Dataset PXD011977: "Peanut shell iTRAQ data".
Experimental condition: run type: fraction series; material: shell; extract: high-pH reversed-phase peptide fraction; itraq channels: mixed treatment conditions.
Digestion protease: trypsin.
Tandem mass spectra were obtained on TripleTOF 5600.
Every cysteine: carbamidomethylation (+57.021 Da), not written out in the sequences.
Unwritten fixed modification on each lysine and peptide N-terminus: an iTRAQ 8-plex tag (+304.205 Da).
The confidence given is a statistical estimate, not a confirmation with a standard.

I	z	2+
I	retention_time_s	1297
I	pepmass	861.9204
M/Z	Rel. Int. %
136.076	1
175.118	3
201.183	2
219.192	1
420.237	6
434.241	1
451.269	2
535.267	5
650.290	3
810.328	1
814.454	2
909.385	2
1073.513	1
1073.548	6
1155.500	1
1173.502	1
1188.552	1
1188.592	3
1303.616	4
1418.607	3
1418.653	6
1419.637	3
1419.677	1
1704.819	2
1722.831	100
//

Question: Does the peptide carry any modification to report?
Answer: No, nothing to report.

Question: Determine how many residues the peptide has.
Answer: Number of residues: 11.

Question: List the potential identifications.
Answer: DDDCVYTVYIR
Reliability: 0.99

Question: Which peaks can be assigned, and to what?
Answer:
prec 1722.831
y8 1073.548
b1 420.237
b2 535.267
y10 1303.616
b3 650.290
y9 1188.592
y1 175.118
b5 909.385
y3 451.269
y6 814.454
imm(Y) 136.076
b4 810.328
y3-17 434.241
b7-18 1155.500
b7 1173.502

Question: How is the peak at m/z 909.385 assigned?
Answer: m/z 909.385 represents b5, namely the first 5 residues (DDDCV), charge 1+.

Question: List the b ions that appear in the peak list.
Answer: b1, b2, b3, b4, b5 and b7.

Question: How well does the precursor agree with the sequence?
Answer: Taking 861.9191 as the calculated m/z, the error equals +1.5 ppm.